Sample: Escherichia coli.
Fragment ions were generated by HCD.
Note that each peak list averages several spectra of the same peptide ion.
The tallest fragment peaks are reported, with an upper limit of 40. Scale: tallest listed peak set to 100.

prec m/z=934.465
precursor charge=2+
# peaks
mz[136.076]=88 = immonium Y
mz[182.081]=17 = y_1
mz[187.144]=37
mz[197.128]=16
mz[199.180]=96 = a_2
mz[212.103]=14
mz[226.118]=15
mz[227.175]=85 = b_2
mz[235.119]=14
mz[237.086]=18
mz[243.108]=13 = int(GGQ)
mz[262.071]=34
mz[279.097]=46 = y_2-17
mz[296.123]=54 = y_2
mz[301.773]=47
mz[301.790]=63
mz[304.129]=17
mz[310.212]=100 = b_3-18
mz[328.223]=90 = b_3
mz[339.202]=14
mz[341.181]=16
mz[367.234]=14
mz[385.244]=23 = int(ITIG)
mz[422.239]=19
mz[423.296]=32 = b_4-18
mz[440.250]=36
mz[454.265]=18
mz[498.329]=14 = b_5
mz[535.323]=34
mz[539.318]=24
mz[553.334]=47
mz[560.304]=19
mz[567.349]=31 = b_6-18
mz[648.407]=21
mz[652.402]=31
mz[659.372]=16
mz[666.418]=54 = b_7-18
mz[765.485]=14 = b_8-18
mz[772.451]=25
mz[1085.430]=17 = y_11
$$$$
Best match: IITIGSVVGTM[Oxidation]GNGGQANY 0.90
Modified residues: oxidation on M11 | Theoretical neutral mass: 1866.9146 Da | Matched intensity: 56% | Backbone bonds with an ion: 6 of 18 | From protein: 3-oxoacyl-[acyl-carrier-protein] reductase FabG (fabG, P0AEK2) | Location: 133-151 | Order not fixed by the main ion series: I4-G5, S6-V8, G9-A17